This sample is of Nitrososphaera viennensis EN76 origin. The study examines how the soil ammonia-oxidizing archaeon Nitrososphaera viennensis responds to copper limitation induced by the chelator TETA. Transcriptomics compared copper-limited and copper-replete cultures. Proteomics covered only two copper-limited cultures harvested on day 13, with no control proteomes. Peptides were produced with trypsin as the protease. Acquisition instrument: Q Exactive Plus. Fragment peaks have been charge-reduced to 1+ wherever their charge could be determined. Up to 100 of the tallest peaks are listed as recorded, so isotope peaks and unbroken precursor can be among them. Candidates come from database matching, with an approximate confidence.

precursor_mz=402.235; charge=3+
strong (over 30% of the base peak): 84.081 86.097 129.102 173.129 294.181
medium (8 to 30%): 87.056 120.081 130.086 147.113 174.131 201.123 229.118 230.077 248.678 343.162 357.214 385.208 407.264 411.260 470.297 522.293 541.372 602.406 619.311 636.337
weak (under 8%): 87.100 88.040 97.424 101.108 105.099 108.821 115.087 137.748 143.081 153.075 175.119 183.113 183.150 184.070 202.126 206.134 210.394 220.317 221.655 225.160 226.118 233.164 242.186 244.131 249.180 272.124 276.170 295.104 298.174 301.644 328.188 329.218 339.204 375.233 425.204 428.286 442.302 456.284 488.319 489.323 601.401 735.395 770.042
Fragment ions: 147.113 [y1 +K], 294.181 [y2 +F], 407.264 [y3 +L], 522.293 [y4 +D], 636.337 [y5 +N], 242.186 [b2 +LK], 357.214 [b3 +D], 470.297 [b4 +L], 129.102 [y1-18], 130.086 [y1-17], 276.170 [y2-18], 619.311 [y5-17], 225.160 [b2-17], 339.204 [b3-18], 329.218 [a3], 442.302 [a4], 201.123 [int DL-28], 229.118 [int DL], 230.077 [int ND], 244.131 [int KD], 328.188 [int DLV], 343.162 [int NDL], 456.284 [int KDLV], 84.081 [imm(K-17)], 86.097 [imm(L/I)], 87.056 [imm(N)], 88.040 [imm(D)], 101.108 [imm(K)], 120.081 [imm(F)], 87.100 [imm(L/I) 13C], 202.126 [int DL-28 13C]
Proposed peptide: LKDLVNDLFK
Assignment confidence: almost certain
PTMs: none
Monoisotopic mass: 1203.6863 Da
Cleavages seen: 8 of 9
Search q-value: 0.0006
From protein: tRNA-splicing ligase RtcB (rtcB, A0A060HJR9)
Protein positions: 124-133
Observed mass: 1203.683 Da